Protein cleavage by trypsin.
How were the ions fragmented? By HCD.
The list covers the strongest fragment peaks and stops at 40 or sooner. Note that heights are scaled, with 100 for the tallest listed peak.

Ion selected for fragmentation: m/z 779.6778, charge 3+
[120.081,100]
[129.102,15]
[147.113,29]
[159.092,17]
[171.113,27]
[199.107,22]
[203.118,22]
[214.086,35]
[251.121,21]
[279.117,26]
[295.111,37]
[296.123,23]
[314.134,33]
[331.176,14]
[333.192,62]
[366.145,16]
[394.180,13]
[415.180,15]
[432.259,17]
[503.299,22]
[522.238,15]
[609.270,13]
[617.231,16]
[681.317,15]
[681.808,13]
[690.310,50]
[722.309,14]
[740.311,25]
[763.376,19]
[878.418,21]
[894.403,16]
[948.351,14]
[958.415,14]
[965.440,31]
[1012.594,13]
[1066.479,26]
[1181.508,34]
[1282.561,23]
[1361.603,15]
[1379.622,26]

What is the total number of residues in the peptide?
20 residues long.

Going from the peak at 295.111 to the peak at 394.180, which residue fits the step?
Between the peaks lies a gap of 99.069, matching valine (V), for which the residue mass is 99.068.

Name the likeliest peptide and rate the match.
FM[+15.9949]VQSMFAPTDTSDMEAVWK
Match confidence: confident, 99%

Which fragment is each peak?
{"imm F": 120.081, "y1-H2O": 129.102, "y1": 147.113, "imm W": 159.092, "internal AV": 171.113, "internal PT": 199.107, "internal MF-CO": 251.121, "internal MF": 279.117, "b2": 295.111, "internal PTD-H2O": 296.123, "internal PTD": 314.134, "y2": 333.192, "b3": 394.180, "internal PTDT": 415.180, "y3": 432.259, "y4": 503.299, "b4": 522.238, "b5": 609.270, "y12²⁺": 690.310, "b6": 740.311, "y6": 763.376, "b8": 958.415, "y8": 965.440, "y9": 1066.479, "y10": 1181.508, "y11": 1282.561, "y12-H2O": 1361.603, "y12": 1379.622}

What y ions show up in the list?
y1, y2, y3, y4, y6, y8, y9, y10, y11 and y12.